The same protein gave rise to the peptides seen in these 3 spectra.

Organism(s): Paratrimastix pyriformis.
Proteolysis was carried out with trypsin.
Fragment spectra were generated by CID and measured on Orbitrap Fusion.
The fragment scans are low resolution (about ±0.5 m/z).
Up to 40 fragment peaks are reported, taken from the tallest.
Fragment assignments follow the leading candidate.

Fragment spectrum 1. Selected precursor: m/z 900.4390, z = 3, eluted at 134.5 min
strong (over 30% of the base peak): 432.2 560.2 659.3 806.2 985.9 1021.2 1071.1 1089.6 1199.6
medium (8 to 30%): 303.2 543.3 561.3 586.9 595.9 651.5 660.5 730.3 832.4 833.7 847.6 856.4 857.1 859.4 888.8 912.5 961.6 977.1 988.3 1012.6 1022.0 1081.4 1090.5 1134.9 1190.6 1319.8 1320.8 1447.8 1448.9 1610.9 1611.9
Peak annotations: 303.2 y2; 432.2 y3; 543.3 y4-NH3; 560.2 y4; 561.3 y4 13C; 595.9 b8²⁺; 659.3 y5; 660.5 y5 13C; 730.3 y6; 806.2 b11²⁺ or y13²⁺; 832.4 b5; 847.6 b12-H2O²⁺; 856.4 b12²⁺; 859.4 y7; 961.6 b6; 985.9 b14²⁺; 988.3 y8; 1021.2 b15²⁺; 1089.6 y9 or b7; 1134.9 b17²⁺; 1190.6 b8; 1319.8 b9; 1320.8 b9 13C; 1447.8 b10; 1448.9 b10 13C; 1610.9 b11 or y13
Hits:
#1 [TMT6plex]-IDFNLEQTEQYTEEAVQEQR	99%

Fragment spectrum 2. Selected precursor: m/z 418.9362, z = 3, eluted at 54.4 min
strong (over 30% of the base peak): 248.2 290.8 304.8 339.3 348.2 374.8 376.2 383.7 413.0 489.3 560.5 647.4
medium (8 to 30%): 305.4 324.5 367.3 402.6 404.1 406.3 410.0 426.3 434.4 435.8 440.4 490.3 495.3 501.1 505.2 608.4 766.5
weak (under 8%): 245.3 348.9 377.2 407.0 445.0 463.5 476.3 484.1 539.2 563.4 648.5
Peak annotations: 245.3 y2²⁺; 248.2 b2²⁺; 304.8 b3²⁺; 324.5 y4²⁺; 339.3 a1 or b4-H2O²⁺; 348.2 b4²⁺; 367.3 b1; 374.8 b5-H2O²⁺; 376.2 y1; 377.2 y1 13C; 383.7 b5²⁺; 413.0 p-H2O³⁺; 435.8 y6-H2O²⁺; 440.4 b6²⁺; 445.0 y6²⁺; 489.3 y2; 490.3 y2 13C; 495.3 b2; 560.5 y3; 608.4 b3; 647.4 y4; 648.5 y4 13C; 766.5 b5
Hits:
#1 [TMT6plex]-HQLSALK[TMT6plex]	99%

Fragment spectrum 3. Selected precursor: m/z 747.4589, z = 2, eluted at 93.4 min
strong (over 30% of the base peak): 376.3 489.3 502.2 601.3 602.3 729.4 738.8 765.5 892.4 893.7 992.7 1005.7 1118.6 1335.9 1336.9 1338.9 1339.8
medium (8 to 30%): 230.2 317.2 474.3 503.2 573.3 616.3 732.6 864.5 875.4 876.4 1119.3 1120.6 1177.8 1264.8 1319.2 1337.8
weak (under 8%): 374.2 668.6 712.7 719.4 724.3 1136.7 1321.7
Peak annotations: 317.2 b1; 374.2 b2; 376.3 y1; 474.3 a3; 489.3 y2; 502.2 b3; 503.2 b3 13C; 573.3 a4; 601.3 b4; 602.3 y3; 729.4 b5; 738.8 p-H2O²⁺; 765.5 y4; 864.5 a6; 875.4 b6-NH3; 876.4 y5-NH3; 892.4 b6; 893.7 y5; 992.7 y6; 1118.6 b8; 1120.6 y7; 1177.8 y8
Hits:
#1 [TMT6plex]-SGQVQYLLK[TMT6plex]	99%

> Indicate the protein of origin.
Syntaxin 16 (PAPYR_8240, A0ABQ8UCJ2).

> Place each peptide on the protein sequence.
HQLSALK (46-52), SGQVQYLLK (79-87), IDFNLEQTEQYTEEAVQEQR (553-572).

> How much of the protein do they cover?
Out of 611 residues, 36; that is 6%.